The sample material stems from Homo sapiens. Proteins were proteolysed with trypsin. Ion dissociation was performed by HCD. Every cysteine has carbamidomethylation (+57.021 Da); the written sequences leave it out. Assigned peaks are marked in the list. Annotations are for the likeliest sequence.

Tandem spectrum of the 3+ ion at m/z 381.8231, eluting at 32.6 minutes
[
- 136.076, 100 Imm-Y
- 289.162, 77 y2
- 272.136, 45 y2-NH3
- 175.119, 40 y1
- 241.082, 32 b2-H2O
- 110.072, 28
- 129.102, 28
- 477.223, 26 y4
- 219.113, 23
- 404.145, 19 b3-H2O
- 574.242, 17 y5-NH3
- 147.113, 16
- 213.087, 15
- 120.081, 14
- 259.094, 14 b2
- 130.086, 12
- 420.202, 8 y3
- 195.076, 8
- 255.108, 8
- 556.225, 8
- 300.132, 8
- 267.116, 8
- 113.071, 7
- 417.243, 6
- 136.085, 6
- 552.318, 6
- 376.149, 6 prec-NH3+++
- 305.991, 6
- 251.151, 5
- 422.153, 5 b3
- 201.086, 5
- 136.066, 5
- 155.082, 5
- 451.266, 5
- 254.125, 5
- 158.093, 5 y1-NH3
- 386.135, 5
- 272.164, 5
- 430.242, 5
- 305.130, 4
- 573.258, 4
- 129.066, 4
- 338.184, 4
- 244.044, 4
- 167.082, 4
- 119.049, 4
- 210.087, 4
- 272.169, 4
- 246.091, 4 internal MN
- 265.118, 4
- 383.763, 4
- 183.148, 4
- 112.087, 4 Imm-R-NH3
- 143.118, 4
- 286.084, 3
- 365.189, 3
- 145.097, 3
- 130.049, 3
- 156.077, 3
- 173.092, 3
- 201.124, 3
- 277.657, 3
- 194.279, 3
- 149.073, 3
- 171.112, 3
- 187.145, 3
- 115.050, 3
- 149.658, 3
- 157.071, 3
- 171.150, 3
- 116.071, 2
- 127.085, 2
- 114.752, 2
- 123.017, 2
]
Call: EEYMNGMNR - 0.99
Elemental formula: C45H70N14O17S2
Explained intensity: 53%
Cleavages seen: 6 of 8
Taxon: Homo sapiens
Measured neutral mass: 1142.447 Da